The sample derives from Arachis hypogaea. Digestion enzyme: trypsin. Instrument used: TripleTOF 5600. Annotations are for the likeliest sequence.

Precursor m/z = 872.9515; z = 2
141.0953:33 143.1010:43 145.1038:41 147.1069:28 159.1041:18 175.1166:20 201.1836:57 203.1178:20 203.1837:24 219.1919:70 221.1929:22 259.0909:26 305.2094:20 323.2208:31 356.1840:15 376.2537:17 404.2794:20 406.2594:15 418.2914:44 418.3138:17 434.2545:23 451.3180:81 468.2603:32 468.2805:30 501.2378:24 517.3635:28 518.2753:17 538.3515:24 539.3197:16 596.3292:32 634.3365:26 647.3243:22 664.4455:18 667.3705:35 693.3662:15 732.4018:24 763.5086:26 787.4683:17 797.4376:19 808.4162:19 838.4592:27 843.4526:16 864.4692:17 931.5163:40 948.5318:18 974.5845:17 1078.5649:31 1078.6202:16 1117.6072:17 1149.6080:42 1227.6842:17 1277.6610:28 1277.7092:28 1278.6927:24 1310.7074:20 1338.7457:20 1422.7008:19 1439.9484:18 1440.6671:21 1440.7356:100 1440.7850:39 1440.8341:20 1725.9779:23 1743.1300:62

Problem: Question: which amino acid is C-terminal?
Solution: That is arginine (R).

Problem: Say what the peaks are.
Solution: 175.1166 -> y1 +R, 518.2753 -> y4 +QQS, 732.4018 -> y6 +TL, 1078.5649 -> y9 +FAQ, 1149.6080 -> y10 +A, 1277.6610 -> y11 +Q, 468.2805 -> b1 +[+304.2054]-Y, 596.3292 -> b2 +Q, 667.3705 -> b3 +A, 1227.6842 -> b8, 501.2378 -> y4-17, 864.4692 -> parent-17^2

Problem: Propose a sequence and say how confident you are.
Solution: [+304.2054]-YQAFAQTLQQSR (confident)

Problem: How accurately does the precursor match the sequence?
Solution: Referenced to the computed m/z of 872.9678, the error is -18.7 ppm.

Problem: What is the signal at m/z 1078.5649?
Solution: The identity of the m/z 1078.5649 peak is y9: the last 9 residues (FAQTLQQSR), charge 1+.

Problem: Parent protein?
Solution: Cell division cycle protein 48 (Ahy_A06g028577, A0A445CRD7), residues 770 to 781; the same sequence is also encoded elsewhere (other genes: 2).

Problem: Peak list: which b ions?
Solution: b1, b2, b3 and b8.